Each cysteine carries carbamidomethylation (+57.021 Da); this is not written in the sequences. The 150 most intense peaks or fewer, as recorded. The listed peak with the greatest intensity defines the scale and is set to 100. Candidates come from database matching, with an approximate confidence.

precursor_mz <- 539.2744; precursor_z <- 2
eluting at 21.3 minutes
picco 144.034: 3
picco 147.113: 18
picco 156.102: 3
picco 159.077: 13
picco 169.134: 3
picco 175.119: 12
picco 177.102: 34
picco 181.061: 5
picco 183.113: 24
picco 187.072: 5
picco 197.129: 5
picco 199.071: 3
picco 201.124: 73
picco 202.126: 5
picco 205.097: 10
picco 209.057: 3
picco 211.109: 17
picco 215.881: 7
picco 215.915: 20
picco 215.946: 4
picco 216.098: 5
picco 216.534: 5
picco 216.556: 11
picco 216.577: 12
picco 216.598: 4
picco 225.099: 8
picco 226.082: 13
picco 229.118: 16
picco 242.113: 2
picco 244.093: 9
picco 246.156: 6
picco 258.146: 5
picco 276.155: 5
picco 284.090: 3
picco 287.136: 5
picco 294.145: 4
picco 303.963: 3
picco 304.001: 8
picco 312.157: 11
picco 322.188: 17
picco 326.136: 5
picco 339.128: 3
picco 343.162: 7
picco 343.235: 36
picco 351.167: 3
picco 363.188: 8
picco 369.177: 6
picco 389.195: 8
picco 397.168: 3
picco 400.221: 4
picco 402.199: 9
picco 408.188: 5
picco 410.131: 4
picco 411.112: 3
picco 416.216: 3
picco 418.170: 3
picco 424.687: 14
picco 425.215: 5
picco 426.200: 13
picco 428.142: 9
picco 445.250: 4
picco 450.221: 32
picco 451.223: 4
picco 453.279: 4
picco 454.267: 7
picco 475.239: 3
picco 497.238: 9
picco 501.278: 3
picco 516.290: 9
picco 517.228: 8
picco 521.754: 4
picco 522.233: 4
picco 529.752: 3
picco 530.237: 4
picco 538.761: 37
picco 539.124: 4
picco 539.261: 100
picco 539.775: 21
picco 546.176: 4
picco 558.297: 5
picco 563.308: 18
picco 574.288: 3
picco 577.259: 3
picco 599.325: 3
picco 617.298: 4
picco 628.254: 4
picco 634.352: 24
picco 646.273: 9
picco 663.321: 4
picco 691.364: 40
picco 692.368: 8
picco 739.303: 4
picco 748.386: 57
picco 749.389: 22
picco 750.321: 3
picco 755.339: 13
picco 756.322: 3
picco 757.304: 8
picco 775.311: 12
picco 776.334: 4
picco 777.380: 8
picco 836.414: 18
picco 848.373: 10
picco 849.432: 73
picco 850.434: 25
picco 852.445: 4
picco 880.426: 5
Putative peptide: EVTGGAISSEK
Match probability: 99%
Formula: C44H76N12O19
Matched intensity: 40%
Protein: Conserved oligomeric Golgi complex subunit 2 (COG2, F1MQ89)
Protein positions: 292-302
Precursor neutral mass: 1076.534 Da
Peak annotations: 147.113 = y1, 159.077 = internal-TG, 201.124 = a2, 202.126 = a2 isotope, 211.109 = b2-H2O, 216.098 = internal-TGG, 229.118 = b2, 258.146 = y2-H2O, 276.155 = y2, 287.136 = internal-TGGA, 312.157 = b3-H2O, 363.188 = y3, 369.177 = b4-H2O, 416.216 = y9-H2O++, 425.215 = y9++, 426.200 = b5-H2O, 450.221 = y4, 451.223 = y4 isotope, 497.238 = b6-H2O, 563.308 = y5, 691.364 = y7, 692.368 = y7 isotope, 748.386 = y8, 749.389 = y8 isotope, 849.432 = y9, 850.434 = y9 isotope

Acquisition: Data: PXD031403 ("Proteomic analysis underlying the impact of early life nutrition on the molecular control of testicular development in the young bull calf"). Species sampled: Bos taurus. Sample details: material: testes parenchyma. Proteolytic enzyme: trypsin. Precursors were fragmented using HCD; instrument: Q Exactive.